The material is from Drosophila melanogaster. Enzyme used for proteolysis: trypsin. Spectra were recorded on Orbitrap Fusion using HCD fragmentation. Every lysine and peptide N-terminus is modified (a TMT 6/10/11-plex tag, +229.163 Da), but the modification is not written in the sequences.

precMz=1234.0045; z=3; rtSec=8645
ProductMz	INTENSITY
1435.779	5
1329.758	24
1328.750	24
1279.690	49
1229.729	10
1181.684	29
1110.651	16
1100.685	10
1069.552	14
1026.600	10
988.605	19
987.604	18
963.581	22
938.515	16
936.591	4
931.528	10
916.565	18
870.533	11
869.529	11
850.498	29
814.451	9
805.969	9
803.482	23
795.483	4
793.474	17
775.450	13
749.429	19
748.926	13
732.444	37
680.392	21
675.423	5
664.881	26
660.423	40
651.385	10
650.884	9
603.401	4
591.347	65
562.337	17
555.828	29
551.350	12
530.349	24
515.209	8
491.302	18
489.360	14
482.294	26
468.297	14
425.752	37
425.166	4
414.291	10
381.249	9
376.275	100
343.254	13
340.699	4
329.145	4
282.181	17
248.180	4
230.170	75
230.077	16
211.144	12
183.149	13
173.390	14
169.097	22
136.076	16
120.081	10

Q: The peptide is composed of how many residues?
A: Number of residues: 29.

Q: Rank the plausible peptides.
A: LAHEIGIFAFPALVYYETGVPIMYDGNLK
Confidence: 99%

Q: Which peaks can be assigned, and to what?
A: 120.081 [imm(F)], 136.076 [imm(Y)], 169.097 [internal PA], 183.149 [internal PI-CO], 211.144 [internal PI], 230.170 [whole tag], 282.181 [internal PAL], 340.699 [b4++], 343.254 [b1+], 376.275 [y1+], 381.249 [internal PALV], 414.291 [b2+], 425.752 [b6++], 482.294 [b7++], 489.360 [y2+], 551.350 [b3+], 555.828 [b8++], 591.347 [b9++], 603.401 [y3+], 660.423 [y4+], 664.881 [b10++], 680.392 [b4+], 748.926 [b12++], 749.429 [b12++ iso1], 775.450 [y5+], 793.474 [b5+], 850.498 [b6+], 938.515 [y6+], 963.581 [b7+], 1069.552 [y7+], 1110.651 [b8+], 1181.684 [b9+], 1279.690 [y9+], 1328.750 [b10+], 1329.758 [b10+ iso1], 1435.779 [y11+]